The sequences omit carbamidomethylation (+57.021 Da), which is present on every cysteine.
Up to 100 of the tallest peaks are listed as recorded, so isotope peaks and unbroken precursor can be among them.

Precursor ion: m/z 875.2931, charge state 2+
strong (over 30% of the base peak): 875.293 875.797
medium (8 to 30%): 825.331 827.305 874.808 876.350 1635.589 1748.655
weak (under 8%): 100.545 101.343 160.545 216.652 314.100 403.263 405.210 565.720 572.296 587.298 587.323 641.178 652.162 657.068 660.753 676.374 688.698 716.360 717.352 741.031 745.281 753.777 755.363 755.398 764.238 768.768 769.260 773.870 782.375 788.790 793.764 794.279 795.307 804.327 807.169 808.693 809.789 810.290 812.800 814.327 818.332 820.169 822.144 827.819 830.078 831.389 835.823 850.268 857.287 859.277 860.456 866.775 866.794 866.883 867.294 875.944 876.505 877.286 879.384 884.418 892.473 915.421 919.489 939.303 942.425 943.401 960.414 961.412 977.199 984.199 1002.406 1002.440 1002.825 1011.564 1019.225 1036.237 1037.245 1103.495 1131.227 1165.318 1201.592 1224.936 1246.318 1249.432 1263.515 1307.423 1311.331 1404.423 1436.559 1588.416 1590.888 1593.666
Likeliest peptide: Y[+79.9663]Y[+79.9663]CTSCHNVTER
Conf.: 0.90
Close rivals: n/a
Mods: phosphorylation on Y1 and phosphorylation on Y2
Molecular formula: C65H98N20O29P2S2
Calculated mass: 1748.5725 Da
Bonds covered: 7 of 11
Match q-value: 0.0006
Protein: TATA box-binding protein-associated factor RNA polymerase I subunit B (TAF1B, Q53T94)
Residues: 29-40
Precursor neutral mass: 1748.572 Da
Residues the ladder does not order: C6-N8, T10-R12
Peaks accounted for: y3 405.21, y11-NH3^2 745.28, y11^2 753.78, precursor-NH3^2 866.78, precursor^2 875.29, precursor^2 M+1 875.80, y7 915.42, b6-H2O 977.20, y8 1002.44, y9 1103.50, b8 1246.32, y10 1263.52

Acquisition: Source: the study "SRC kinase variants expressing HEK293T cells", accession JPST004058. This sample is of Homo sapiens origin. The sample: strain: HEK293T; material: cell lysate; extract: TiO2 phosphopeptide enrichment. Digested with trypsin.